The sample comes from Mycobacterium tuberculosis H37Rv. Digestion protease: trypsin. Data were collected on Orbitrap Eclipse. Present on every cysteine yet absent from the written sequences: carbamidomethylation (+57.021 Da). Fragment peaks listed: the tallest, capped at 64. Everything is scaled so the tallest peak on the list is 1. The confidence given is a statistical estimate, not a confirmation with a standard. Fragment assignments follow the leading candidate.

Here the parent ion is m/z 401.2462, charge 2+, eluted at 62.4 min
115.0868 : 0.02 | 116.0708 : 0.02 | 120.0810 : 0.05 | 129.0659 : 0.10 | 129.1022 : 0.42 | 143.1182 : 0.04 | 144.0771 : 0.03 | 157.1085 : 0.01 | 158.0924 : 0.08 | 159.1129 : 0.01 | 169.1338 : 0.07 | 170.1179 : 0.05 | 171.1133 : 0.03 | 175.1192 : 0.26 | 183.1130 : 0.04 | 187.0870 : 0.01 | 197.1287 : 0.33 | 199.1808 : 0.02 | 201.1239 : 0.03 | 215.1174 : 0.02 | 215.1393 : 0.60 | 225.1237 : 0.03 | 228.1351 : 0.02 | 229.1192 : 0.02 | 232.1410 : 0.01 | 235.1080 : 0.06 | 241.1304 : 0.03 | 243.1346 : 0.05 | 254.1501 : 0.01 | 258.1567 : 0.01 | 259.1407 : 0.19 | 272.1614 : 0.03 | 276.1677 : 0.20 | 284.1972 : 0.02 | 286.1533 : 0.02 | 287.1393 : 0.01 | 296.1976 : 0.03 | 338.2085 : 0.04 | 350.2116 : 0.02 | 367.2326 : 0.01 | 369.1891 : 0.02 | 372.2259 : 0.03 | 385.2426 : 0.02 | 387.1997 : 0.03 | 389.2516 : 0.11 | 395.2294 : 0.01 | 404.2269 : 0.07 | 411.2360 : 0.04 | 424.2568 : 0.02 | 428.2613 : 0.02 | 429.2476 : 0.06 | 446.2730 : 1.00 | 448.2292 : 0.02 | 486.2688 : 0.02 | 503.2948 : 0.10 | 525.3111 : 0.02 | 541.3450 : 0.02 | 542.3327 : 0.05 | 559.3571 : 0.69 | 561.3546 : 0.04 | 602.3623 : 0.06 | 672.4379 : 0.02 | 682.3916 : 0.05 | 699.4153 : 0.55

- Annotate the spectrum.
  internal LG-CO = 143.1182, y1-H2O = 157.1085, y1-NH3 = 158.0924, internal LG = 171.1133, y1 = 175.1192, a2 = 215.1393, b2-H2O = 225.1237, b2 = 243.1346, internal GLT-H2O = 254.1501, y2-H2O = 258.1567, y2-NH3 = 259.1407, internal GLT = 272.1614, y2 = 276.1677, internal ILG = 284.1972, b3-H2O = 338.2085, y3-NH3 = 372.2259, internal LGLT = 385.2426, y3 = 389.2516, b4-H2O = 395.2294, y4-H2O = 428.2613, y4-NH3 = 429.2476, y4 = 446.2730, y5-H2O = 541.3450, y5-NH3 = 542.3327, y5 = 559.3571, y6 = 672.4379

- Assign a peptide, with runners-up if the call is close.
  EILGLTR
Reliability: confident, 99%
Apparently also in the isolation window: LDFKPVVQTR [z=3] - b2 = 229.1192, y3 = 404.2269, y4 = 503.2948, y5 = 602.3623, y6 = 699.4153